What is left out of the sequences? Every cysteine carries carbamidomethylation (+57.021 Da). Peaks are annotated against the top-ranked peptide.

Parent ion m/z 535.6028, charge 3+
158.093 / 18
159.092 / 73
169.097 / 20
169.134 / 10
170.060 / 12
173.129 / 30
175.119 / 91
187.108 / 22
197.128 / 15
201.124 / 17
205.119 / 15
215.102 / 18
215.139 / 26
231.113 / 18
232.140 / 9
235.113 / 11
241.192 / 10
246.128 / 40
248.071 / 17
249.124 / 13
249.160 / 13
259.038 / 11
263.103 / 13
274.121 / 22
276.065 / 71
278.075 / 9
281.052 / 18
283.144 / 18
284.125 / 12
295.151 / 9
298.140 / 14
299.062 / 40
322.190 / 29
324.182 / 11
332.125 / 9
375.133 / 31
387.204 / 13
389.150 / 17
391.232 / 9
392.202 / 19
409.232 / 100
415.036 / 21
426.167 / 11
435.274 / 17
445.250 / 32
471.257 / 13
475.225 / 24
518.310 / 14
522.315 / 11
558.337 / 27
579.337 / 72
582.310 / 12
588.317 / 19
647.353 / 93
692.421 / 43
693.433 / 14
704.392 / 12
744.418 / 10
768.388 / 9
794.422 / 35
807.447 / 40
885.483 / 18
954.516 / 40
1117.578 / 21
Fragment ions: y1-NH3 at 158.093, y1 at 175.119, a2 at 187.108, y3++ at 205.119, b2 at 215.102, y2-NH3 at 295.151, b3 at 375.133, int(DCL) at 389.150, y3-NH3 at 392.202, y3 at 409.232, int(YFD) at 426.167, y4 at 522.315, y5 at 579.337, y6 at 692.421, y7 at 807.447, y8 at 954.516, y9 at 1117.578
Likeliest peptide: VDCLYFDLGLPHR
Est. probability: 99%
PTMs: only the fixed ones; Theoretical neutral mass: 1603.7817 Da; Error: +3.0 ppm; Intensity explained: 37%; Bond coverage: 10 of 12; Neutral mass: 1603.787 Da; Order not fixed by the main ion series: V1-D2, P11-H12

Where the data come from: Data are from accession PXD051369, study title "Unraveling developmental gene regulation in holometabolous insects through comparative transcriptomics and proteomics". The origin of the sample is Bombyx mori. Sample details: material: whole animal; time: egg, freshly laid (white); stage: egg. Proteins were digested with trypsin. The measurements used Orbitrap Exploris 480 as the mass spectrometer and HCD for fragmentation.